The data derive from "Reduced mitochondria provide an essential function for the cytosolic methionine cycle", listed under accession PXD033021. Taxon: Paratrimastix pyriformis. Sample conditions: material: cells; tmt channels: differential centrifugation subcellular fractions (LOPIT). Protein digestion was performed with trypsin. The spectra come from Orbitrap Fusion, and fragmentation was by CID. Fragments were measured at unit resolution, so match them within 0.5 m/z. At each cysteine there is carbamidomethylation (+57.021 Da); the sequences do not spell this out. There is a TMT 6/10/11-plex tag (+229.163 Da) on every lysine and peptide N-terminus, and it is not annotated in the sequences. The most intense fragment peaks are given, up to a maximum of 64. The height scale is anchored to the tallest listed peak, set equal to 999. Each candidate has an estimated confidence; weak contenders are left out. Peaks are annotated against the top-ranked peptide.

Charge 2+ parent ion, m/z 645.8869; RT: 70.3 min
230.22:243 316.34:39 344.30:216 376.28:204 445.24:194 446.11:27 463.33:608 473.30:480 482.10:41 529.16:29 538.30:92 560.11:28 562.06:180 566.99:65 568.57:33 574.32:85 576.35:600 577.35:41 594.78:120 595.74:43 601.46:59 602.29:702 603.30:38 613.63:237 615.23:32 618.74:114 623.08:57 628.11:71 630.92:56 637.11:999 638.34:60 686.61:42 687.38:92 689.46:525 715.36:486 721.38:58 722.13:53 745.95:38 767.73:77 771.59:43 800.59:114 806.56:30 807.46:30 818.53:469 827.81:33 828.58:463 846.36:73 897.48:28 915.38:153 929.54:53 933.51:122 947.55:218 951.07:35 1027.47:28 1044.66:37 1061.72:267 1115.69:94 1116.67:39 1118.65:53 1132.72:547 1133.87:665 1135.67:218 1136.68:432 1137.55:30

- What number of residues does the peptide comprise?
  Number of residues: 7.

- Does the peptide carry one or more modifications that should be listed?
  Modifications to report: none.

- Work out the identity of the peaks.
  376.28 (y_1 +K), 463.33 (y_2 +S), 576.35 (y_3 +I), 689.46 (y_4 +I), 818.53 (y_5 +E), 947.55 (y_6 +E), 344.30 (b_1 +N), 473.30 (b_2 +E), 602.29 (b_3 +E), 715.36 (b_4 +I), 828.58 (b_5 +I), 915.38 (b_6 +S), 929.54 (y_6-H2O), 897.48 (b_6-H2O), 316.34 (a_1), 445.24 (a_2), 574.32 (a_3), 687.38 (a_4), 637.11 (prec-H2O(2+)), 577.35 (y_3 M+1), 603.30 (b_3 M+1)

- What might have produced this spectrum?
  NEEIISK, 99%

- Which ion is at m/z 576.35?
  The peak at m/z 576.35 comes from y_3, that is, the last 3 residues (ISK), charge 1+.